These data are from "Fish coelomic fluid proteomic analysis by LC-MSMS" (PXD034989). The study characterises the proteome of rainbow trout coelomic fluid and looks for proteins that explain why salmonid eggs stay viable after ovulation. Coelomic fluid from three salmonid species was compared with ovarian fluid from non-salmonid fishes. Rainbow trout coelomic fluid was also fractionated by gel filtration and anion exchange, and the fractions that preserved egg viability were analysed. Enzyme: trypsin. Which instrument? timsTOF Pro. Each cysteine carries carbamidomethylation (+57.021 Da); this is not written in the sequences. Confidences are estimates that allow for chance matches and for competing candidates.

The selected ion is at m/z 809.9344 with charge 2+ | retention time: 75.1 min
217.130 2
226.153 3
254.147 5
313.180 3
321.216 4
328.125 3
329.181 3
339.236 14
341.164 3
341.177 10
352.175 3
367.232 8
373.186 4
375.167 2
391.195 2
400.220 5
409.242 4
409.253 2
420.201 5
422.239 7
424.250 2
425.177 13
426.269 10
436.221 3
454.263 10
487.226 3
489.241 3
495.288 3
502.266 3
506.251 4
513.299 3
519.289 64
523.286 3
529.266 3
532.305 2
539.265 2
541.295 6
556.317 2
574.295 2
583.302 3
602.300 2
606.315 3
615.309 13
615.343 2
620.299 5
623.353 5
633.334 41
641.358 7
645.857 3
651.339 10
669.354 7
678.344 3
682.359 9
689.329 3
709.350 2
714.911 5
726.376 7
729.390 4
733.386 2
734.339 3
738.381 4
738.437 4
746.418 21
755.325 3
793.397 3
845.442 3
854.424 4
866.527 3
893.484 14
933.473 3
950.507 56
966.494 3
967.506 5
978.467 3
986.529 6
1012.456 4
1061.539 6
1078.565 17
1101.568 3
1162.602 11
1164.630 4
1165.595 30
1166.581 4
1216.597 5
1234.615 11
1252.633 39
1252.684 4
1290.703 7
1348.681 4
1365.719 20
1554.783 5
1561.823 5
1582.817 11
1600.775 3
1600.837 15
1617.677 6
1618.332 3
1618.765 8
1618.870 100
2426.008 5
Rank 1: GPVLSSQGFLNPFQK - 99%
Elemental formula: C75H115N19O21
Monoisotopic mass: 1617.8515 Da
Share of listed intensity explained: 55%
Bond coverage: 11 of 14
Measured neutral mass: 1617.854 Da
Order taken from the database: P2-V3, F13-K15
Explained peaks: y4 (519.289), y8 (950.507), y5 (633.334), y11 (1252.633), y10 (1165.595), y6 (746.418), y12 (1365.719), y9 (1078.565), a4 (339.236), y7 (893.484), y11-H2O (1234.615), b5 (454.263), b7-H2O (651.339), a5 (426.269), b4 (367.232), y3 (422.239), b7 (669.354), b8 (726.376), a7 (641.358), b6 (541.295), b10 (986.529), y9-NH3 (1061.539), y14 (1561.823), b3 (254.147), int PFQ (373.186), y6-NH3 (729.390), y12-NH3 (1348.681), b6-H2O (523.286), y8-NH3 (933.473), a6 (513.299), int NPFQ (487.226), a3 (226.153), y10^2 (583.302), y4-NH3 (502.266), y10-H2O^2 (574.295), b8-NH3 (709.350)